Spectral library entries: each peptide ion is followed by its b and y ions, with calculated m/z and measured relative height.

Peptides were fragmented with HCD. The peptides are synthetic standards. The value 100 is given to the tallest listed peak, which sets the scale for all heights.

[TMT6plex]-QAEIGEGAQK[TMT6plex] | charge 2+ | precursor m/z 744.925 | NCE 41
358.2288[59] [b1]
376.2757[54] [y1]
429.2659[48] [b2]
504.3343[33] [y2]
558.3085[100] [b3]
632.3929[44] [y4]
671.3926[13] [b4]
728.4140[14] [b5]
761.4355[13] [y5]
818.4570[70] [y6]
857.4566[14] [b6]
914.4781[31] [b7]
931.5410[19] [y7]
985.5152[17] [b8]
1113.5737[11] [b9]
1131.6207[33] [y9]

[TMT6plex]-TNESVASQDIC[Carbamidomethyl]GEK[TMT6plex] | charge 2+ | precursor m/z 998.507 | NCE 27
331.2179[27] [b1]
376.2757[79] [y1]
445.2608[13] [b2]
505.3183[9] [y2]
562.3398[34] [y3]
574.3034[50] [b3]
661.3354[30] [b4]
722.3704[49] [y4]
760.4039[63] [b5]
831.4410[52] [b6]
835.4545[100] [y5]
918.4730[24] [b7]
950.4814[29] [y6]
1046.5316[13] [b8]
1161.5585[66] [b9]
1165.5720[35] [y8]
1236.6091[40] [y9]
1274.6426[17] [b10]
1335.6776[15] [y10]
1422.7096[20] [y11]
1434.6732[10] [b11]
1551.7522[6] [y12]
1620.7373[16] [b13]

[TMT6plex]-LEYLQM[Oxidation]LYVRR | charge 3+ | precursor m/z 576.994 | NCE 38
166.1137[1] [y2++]
175.1190[64] [y1]
215.6479[3] [y3++]
297.1795[8] [y4++]
331.2201[4] [y2]
343.2543[13] [b1]
353.7216[12] [y5++]
427.2393[3] [y6++]
430.2885[8] [y3]
472.2969[55] [b2]
593.3518[17] [y4]
629.3423[4] [y9++]
635.3602[100] [b3]
693.8635[2] [y10++]
706.4359[8] [y5]
748.4443[54] [b4]
777.9312[4] [b10++]
853.4713[1] [y6]
876.5028[21] [b5]
1023.5382[3] [b6]

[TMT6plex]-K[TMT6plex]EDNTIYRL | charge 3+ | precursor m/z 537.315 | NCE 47
132.1019[3] [y1]
288.2030[6] [y2]
294.2177[11] [b1++]
358.7390[13] [b2++]
416.2525[100] [b3++]
451.2664[19] [y3]
473.2739[58] [b4++]
523.7978[42] [b5++]
564.3504[5] [y4]
580.3398[7] [b6++]
587.4281[1] [b1]
665.3981[4] [y5]
779.4410[19] [y6]
831.4976[2] [b3]
894.4680[5] [y7]
945.5406[2] [b4]
1023.5106[3] [y8]

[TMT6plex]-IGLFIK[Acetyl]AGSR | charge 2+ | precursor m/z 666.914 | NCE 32
175.1190[30] [y1]
262.1510[2] [y2]
319.1725[10] [y3]
343.2543[75] [b1]
390.2096[14] [y4]
400.2757[26] [b2]
472.3125[15] [b6++]
507.8311[4] [b7++]
513.3598[30] [b3]
536.3419[3] [b8++]
560.3151[14] [y5]
660.4282[35] [b4]
673.3992[16] [y6]
773.5123[34] [b5]
820.4676[31] [y7]
933.5516[11] [y8]
943.6178[24] [b6]
990.5731[100] [y9]
1014.6549[17] [b7]
1071.6764[7] [b8]
1158.7084[14] [b9]

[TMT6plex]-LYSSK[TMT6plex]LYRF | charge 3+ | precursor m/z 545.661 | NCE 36
166.0863[19] [y1]
343.2543[29] [b1]
478.3000[5] [y5++]
506.3176[14] [b2]
519.3234[100] [b5++]
521.8160[5] [y6++]
565.3320[14] [y7++]
575.8654[100] [b6++]
593.3496[10] [b3]
598.3348[10] [y4]
646.8636[57] [y8++]
657.3971[67] [b7++]
680.3817[5] [b4]
1129.6567[10] [y7]
1292.7201[10] [y8]

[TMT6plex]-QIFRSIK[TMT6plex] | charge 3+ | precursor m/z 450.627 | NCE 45
120.0811[59] [immonium F]
358.2288[100] [b1]
366.7501[1] [y4++]
376.2757[50] [y1]
387.7448[8] [b4++]
431.2608[3] [b5++]
471.3128[44] [b2]
489.3598[14] [y2]
576.3918[22] [y3]
618.3813[13] [b3]
774.4824[1] [b4]

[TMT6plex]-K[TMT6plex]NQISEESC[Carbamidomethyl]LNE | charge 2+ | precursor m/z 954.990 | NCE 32
148.0604[2] [y1]
262.1034[17] [y2]
375.1874[4] [y3]
535.2181[4] [y4]
579.8478[39] [b6++]
587.4281[13] [b1]
622.2501[2] [y5]
644.3691[72] [b7++]
687.8851[55] [b8++]
701.4710[9] [b2]
767.9004[100] [b9++]
824.4424[41] [b10++]
829.5296[19] [b3]
881.4639[48] [b11++]
942.6136[19] [b4]
1029.6458[8] [b5]
1158.6884[12] [b6]
1287.7308[17] [b7]
1374.7629[10] [b8]
1534.7936[4] [b9]
1647.8777[1] [b10]

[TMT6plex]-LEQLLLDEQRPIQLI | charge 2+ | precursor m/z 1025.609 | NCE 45
132.1019[9] [y1]
343.2543[63] [b1]
472.2969[94] [b2]
556.3090[6] [y9++]
583.3813[9] [y5]
600.3555[100] [b3]
713.4395[70] [b4]
739.4825[6] [y6]
826.5236[43] [b5]
867.5411[22] [y7]
939.6076[11] [b6]
996.5837[29] [y8]
1054.6345[15] [b7]
1111.6106[8] [y9]
1224.6947[6] [y10]
1337.7787[6] [y11]

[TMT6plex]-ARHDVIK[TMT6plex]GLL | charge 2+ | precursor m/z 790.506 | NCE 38
301.2073[12] [b1]
457.3084[46] [b2]
594.3674[10] [b3]
639.9059[40] [b7++]
640.4060[25] [y9++]
659.4653[33] [y4]
668.4167[50] [b8++]
709.3943[100] [b4]
724.9587[46] [b9++]
772.5494[16] [y5]
808.4627[15] [b5]
871.6178[47] [y6]
921.5468[14] [b6]
986.6448[14] [y7]
1123.7036[26] [y8]

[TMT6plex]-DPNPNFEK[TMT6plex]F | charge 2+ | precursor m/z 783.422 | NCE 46
345.1971[100] [b1]
442.2499[8] [b2]
523.3442[26] [y2]
556.2928[27] [b3]
652.3867[18] [y3]
767.3885[9] [b5]
799.4551[13] [y4]
913.4981[5] [y5]
1010.5508[17] [y6]
1043.4995[2] [b7]
1124.5938[2] [y7]
1221.6465[3] [y8]

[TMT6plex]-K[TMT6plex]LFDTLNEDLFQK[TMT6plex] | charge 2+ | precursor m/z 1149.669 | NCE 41
376.2757[75] [y1]
504.3343[50] [y2]
587.4281[100] [b1]
588.8733[7] [b6++]
645.8947[7] [b7++]
651.4027[37] [y3]
700.5121[33] [b2]
710.4160[6] [b8++]
764.4868[42] [y4]
767.9295[40] [b9++]
847.5806[16] [b3]
879.5137[14] [y5]
962.6075[79] [b4]
1063.6552[11] [b5]
1176.7393[5] [b6]
1290.7822[7] [b7]
1336.7310[7] [y9]
1534.8517[11] [b9]

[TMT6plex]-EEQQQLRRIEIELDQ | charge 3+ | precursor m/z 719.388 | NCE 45
147.0764[100] [y1]
262.1034[49] [y2]
359.2128[73] [b1]
488.2554[76] [b2]
571.3118[21] [b7++]
616.3140[64] [b3]
617.3141[16] [y5]
744.3726[40] [b4]
770.4257[12] [b10++]
770.9257[9] [y12++]
872.4312[34] [b5]
891.4890[9] [b12++]
985.5152[16] [b6]

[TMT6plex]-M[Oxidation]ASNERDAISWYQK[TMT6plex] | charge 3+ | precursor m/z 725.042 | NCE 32
376.2757[86] [y1]
504.3343[57] [y2]
525.2478[29] [b7++]
660.8244[14] [b10++]
667.3976[71] [y3]
698.3828[86] [y9++]
819.9255[29] [y11++]
853.4769[29] [y4]
863.4415[29] [y12++]
898.9601[86] [y13++]
940.5090[100] [y5]
1124.6301[29] [y7]
1239.6571[14] [y8]